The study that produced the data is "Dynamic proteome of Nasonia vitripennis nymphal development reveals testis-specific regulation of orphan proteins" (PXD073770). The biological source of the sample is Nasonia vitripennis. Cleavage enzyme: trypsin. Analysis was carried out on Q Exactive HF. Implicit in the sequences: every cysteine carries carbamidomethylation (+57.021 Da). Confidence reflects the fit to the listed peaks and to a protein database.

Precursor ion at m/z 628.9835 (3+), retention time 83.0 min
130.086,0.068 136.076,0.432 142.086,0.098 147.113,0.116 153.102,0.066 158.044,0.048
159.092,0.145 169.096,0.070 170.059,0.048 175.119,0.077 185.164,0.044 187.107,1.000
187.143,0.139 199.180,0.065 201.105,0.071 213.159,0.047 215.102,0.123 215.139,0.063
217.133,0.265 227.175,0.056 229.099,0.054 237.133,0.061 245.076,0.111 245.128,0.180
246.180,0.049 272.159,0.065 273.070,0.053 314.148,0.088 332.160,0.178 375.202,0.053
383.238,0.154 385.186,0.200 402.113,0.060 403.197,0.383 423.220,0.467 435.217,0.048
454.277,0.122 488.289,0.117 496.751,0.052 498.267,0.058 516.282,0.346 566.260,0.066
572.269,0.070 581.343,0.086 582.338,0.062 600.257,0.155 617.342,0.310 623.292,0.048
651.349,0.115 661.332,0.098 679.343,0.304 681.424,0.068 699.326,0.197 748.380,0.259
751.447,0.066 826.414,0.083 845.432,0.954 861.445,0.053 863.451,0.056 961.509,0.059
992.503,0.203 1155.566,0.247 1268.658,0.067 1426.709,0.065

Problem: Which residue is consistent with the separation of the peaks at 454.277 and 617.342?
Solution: Gap of 163.065 observed, consistent with residue mass 163.063 for tyrosine (Y).

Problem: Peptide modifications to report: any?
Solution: No modification to report.

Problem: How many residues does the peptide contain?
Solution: The peptide has 16 residues.

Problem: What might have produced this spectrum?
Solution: DVPFSAIYFPMYAHVK 99%

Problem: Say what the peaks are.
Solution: 130.086: y1-NH3, 136.076: imm. Y, 147.113: y1, 187.107: a2, 201.105: internal PM-CO, 215.102: b2, 217.133: internal PF-CO, 229.099: internal PM, 237.133: internal HV, 245.128: internal PF, 246.180: y2, 272.159: internal SAI, 314.148: internal PFS-H2O, 332.160: internal PFS, 383.238: y3, 403.197: internal PFSA, 423.220: y7(2+), 454.277: y4, 496.751: y8(2+), 516.282: internal PFSAI, 600.257: internal PMYAH, 617.342: y5, 679.343: internal PFSAIY, 699.326: internal PMYAHV, 748.380: y6, 845.432: y7, 992.503: y8, 1155.566: y9, 1268.658: y10, 1426.709: y12

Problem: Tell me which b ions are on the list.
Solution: b2.